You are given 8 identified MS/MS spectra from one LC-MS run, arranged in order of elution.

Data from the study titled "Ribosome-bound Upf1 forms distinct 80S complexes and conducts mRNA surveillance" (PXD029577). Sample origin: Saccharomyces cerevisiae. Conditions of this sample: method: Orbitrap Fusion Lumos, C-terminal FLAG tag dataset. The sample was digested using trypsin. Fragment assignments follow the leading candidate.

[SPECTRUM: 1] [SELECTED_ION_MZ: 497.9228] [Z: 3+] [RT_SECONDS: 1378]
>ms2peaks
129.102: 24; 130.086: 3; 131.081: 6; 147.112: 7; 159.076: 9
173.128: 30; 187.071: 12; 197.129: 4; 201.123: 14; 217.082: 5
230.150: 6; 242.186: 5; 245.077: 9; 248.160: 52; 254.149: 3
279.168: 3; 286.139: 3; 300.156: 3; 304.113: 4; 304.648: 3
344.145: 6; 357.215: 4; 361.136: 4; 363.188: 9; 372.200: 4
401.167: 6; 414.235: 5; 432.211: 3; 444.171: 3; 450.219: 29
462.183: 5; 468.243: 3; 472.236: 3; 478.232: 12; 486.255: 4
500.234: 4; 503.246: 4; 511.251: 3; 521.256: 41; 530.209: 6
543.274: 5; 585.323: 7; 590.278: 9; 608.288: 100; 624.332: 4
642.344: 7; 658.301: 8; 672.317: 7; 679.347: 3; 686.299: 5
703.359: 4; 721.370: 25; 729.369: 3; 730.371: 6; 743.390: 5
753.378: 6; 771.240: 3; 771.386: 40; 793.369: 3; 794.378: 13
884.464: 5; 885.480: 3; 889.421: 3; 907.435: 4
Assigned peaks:
m/z 147.112: y1
m/z 248.160: y2
m/z 363.188: y3
m/z 450.219: y4
m/z 521.256: y5
m/z 608.288: y6
m/z 304.648: y6^2
m/z 721.370: y7
m/z 907.435: y9
m/z 242.186: b2
m/z 357.215: b3
m/z 486.255: b4
m/z 585.323: b5
m/z 642.344: b6
m/z 771.386: b7
m/z 884.464: b8
m/z 129.102: y1-H2O
m/z 130.086: y1-NH3
m/z 230.150: y2-H2O
m/z 432.211: y4-H2O
m/z 503.246: y5-H2O
m/z 590.278: y6-H2O
m/z 703.359: y7-H2O
m/z 889.421: y9-H2O
m/z 468.243: b4-H2O
m/z 624.332: b6-H2O
m/z 753.378: b7-H2O
m/z 743.390: a7
m/z 131.081: internal SA-CO
m/z 159.076: internal SA
m/z 173.128: internal LS-CO
m/z 187.071: internal GE
m/z 201.123: internal LS
m/z 217.082: internal DT
m/z 245.077: internal DE
m/z 286.139: internal EVG
m/z 300.156: internal GEL
m/z 304.113: internal SDT
m/z 344.145: internal DEV
m/z 361.136: internal SASD
m/z 401.167: internal DEVG
m/z 472.236: internal KDEV
Putative peptide: LKDEVGELSASDTK, 99%
Share of listed intensity explained: 83%
Bonds covered: 12 of 13
From protein: ATP-dependent helicase NAM7 (NAM7, P30771)

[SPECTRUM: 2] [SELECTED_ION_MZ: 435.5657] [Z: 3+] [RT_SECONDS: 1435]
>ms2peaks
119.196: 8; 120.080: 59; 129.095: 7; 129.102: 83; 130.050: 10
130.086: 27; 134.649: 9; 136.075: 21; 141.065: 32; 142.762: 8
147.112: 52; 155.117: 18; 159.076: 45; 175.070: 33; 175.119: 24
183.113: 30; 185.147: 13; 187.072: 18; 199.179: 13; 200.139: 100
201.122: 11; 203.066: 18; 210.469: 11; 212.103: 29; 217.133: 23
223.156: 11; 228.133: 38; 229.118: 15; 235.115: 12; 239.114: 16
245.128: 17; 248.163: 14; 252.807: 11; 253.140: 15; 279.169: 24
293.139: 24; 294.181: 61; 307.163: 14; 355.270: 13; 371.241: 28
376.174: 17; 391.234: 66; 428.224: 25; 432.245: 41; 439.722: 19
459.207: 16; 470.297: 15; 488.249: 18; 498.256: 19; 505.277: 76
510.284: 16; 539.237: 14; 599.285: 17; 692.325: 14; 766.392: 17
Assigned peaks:
m/z 147.112: y1
m/z 294.181: y2
m/z 505.277: y4
m/z 253.140: y4^2
m/z 355.270: b3
m/z 470.297: b4
m/z 129.102: y1-H2O
m/z 130.086: y1-NH3
m/z 488.249: y4-NH3
m/z 120.080: immonium F
Putative peptide: KLIDESNPNFK, 99%
Share of listed intensity explained: 30%
Bonds covered: 5 of 10
From protein: Pheromone-processing carboxypeptidase KEX1 (KEX1, P09620)

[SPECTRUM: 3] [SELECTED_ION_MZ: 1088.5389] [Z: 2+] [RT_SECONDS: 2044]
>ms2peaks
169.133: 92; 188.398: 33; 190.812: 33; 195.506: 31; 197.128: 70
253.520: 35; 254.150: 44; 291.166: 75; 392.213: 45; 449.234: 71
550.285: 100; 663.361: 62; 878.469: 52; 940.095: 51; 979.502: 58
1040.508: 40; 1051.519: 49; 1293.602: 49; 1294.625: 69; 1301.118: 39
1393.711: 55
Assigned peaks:
m/z 291.166: y3
m/z 392.213: y4
m/z 449.234: y5
m/z 550.285: y6
m/z 663.361: y7
m/z 979.502: y10
m/z 197.128: b2
m/z 169.133: a2
m/z 254.150: internal PVG
Putative peptide: VPVGNSTEVENATSQLTGTSGK, 90%
Share of listed intensity explained: 53%
Bonds covered: 7 of 21
From protein: Lipoyl synthase, mitochondrial (LIP5, P32875)

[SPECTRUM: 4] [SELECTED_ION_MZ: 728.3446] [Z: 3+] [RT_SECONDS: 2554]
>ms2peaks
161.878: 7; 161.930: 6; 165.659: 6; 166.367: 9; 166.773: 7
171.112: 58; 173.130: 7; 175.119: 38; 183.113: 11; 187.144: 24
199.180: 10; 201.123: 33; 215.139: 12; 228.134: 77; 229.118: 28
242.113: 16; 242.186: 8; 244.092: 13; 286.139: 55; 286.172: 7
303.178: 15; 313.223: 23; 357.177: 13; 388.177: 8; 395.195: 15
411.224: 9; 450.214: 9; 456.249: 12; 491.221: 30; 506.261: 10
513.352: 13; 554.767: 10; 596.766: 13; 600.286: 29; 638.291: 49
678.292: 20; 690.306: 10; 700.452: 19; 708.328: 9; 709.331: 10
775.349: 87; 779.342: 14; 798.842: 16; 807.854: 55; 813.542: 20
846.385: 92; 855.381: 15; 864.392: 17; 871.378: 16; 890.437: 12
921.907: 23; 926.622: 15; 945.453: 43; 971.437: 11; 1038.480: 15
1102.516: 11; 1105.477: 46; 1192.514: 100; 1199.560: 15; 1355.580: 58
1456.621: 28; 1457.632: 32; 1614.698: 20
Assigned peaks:
m/z 175.119: y1
m/z 491.221: y4
m/z 638.291: y5
m/z 775.349: y6
m/z 388.177: y6^2
m/z 846.385: y7
m/z 945.453: y8
m/z 1105.477: y9
m/z 1192.514: y10
m/z 596.766: y10^2
m/z 1355.580: y11
m/z 678.292: y11^2
m/z 1456.621: y12
m/z 779.342: y13^2
m/z 1614.698: y14
m/z 807.854: y14^2
m/z 864.392: y15^2
m/z 921.907: y16^2
m/z 171.112: b2
m/z 228.134: b3
m/z 456.249: b5
m/z 798.842: y14-H2O^2
m/z 855.381: y15-H2O^2
m/z 201.123: internal ID-CO
m/z 229.118: internal ID
m/z 286.139: internal GID
m/z 1457.632: y12 M+1
Putative peptide: AVGIDLGTTYSC(+57.02)VAHFSNDR, 99%
Share of listed intensity explained: 70%
Bonds covered: 16 of 19

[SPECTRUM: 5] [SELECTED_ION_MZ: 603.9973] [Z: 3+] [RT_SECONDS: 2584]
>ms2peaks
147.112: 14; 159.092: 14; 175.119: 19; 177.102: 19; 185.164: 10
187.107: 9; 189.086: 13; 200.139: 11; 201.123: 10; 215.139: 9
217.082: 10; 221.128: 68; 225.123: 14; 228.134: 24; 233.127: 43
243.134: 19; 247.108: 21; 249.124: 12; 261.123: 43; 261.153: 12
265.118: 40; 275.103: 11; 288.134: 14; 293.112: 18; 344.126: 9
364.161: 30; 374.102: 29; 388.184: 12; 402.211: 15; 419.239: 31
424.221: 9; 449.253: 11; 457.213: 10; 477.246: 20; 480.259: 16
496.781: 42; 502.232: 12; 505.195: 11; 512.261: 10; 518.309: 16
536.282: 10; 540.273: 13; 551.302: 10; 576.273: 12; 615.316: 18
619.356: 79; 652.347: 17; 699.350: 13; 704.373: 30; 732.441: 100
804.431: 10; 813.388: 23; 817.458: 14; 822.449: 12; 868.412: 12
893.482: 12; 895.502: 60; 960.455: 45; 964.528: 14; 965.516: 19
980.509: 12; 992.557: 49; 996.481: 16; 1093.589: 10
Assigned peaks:
m/z 175.119: y1
m/z 480.259: y4
m/z 551.302: y5
m/z 652.347: y6
m/z 822.449: y8
m/z 893.482: y9
m/z 964.528: y10
m/z 804.431: y8-H2O
m/z 288.134: b3-H2O
m/z 177.102: a2
Putative peptide: GFTLAEVKAAGLTAAYAR, 90%
Share of listed intensity explained: 10%
Bonds covered: 7 of 17
Probably co-isolated: DTPYITVPFR (2+, m/z 604.82): b2 217.082, y3 419.239, y4 518.309, y5 619.356, y6 732.441, y7 895.502, y8 992.557

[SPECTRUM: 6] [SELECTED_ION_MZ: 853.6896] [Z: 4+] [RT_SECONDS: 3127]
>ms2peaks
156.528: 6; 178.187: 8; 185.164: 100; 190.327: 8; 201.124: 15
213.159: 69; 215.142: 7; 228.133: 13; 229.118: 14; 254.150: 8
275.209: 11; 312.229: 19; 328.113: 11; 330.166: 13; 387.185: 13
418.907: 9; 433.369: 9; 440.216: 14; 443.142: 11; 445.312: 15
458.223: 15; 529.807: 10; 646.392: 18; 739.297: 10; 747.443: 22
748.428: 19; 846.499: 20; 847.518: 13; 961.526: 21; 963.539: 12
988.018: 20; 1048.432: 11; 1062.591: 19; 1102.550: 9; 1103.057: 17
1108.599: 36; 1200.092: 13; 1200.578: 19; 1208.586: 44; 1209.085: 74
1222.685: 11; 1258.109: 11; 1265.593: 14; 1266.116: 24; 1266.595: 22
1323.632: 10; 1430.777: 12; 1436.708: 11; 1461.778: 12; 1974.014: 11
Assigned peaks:
m/z 275.209: y2
m/z 445.312: y4
m/z 646.392: y6
m/z 747.443: y7
m/z 846.499: y8
m/z 961.526: y9
m/z 1108.599: y10
m/z 1974.014: y17
m/z 1102.550: y19^2
m/z 1208.586: y21^2
m/z 1265.593: y22^2
m/z 213.159: b2
m/z 312.229: b3
m/z 1461.778: y13-NH3
m/z 1200.092: y21-NH3^2
m/z 185.164: a2
m/z 201.124: internal VT
m/z 228.133: internal IN
m/z 229.118: internal LD
m/z 328.113: internal PDD
m/z 330.166: internal TLD
m/z 387.185: internal GTLD
m/z 440.216: internal DINP
m/z 443.142: internal PDDD
m/z 1103.057: y19^2 M+1
m/z 1209.085: y21^2 M+1
Putative peptide: VIVAGTLDINPDDDYGFKQEIFDVTSNGLKK, 90%
Share of listed intensity explained: 68%
Bonds covered: 13 of 30
From protein: Fatty acid synthase subunit beta (FAS1, P07149)

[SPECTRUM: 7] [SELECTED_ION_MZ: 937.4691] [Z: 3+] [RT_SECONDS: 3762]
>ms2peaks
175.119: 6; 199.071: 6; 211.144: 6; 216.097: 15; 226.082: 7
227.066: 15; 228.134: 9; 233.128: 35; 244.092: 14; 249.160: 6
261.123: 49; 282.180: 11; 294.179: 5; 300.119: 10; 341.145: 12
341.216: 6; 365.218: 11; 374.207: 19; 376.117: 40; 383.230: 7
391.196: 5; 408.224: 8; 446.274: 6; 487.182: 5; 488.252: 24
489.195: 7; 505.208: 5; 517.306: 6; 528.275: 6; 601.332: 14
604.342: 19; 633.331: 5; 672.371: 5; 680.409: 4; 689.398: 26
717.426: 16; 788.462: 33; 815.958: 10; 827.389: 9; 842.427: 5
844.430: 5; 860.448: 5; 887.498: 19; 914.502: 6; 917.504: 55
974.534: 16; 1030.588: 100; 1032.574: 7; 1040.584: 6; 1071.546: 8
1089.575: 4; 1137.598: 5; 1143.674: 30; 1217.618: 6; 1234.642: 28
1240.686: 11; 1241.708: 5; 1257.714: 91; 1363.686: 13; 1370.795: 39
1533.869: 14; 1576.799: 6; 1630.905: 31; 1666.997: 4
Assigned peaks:
m/z 294.179: y2
m/z 408.224: y3
m/z 689.398: y6
m/z 887.498: y8
m/z 974.534: y9
m/z 1137.598: y10
m/z 1234.642: y11
m/z 1363.686: y12
m/z 1576.799: y14
m/z 376.117: b3
m/z 489.195: b4
m/z 391.196: y3-NH3
m/z 672.371: y6-NH3
m/z 1217.618: y11-NH3
m/z 227.066: b2-H2O
m/z 282.180: internal PLA
m/z 383.230: internal PLAT
Putative peptide: (+42.01)-SDMLPLATYSLNVEPYSPTPALNFK, 90%
Share of listed intensity explained: 22%
Bonds covered: 11 of 24
From protein: FK506-binding protein 4 (FPR4, Q06205)
Probably co-isolated: NEPYINILEALSATGLR (2+, m/z 937.51): y1 175.119, b2 244.092, b3 341.145, y4 446.274, y5 517.306, y6 604.342, y7 717.426, y8 788.462, y9 917.504, y10 1030.588, y11 1143.674, y12 1257.714, y13 1370.795, y14 1533.869, y15 1630.905

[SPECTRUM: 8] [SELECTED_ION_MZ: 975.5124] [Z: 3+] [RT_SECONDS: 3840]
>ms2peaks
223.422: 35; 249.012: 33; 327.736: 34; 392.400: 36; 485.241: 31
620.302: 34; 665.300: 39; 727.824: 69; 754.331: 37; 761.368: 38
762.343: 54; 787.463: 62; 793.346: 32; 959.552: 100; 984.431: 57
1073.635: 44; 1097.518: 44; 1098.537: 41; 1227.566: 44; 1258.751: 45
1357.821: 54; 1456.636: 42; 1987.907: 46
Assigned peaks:
m/z 787.463: y8
m/z 959.552: y10
m/z 1258.751: y13
m/z 1357.821: y14
m/z 754.331: b7
m/z 984.431: b9
m/z 1097.518: b10
m/z 727.824: b13^2
Putative peptide: HLSETADETLENNIVSVLTAGVNSVAIK, 90%
Share of listed intensity explained: 44%
Bonds covered: 8 of 27
From protein: Ubiquitin carboxyl-terminal hydrolase RPN11 (RPN11, P43588)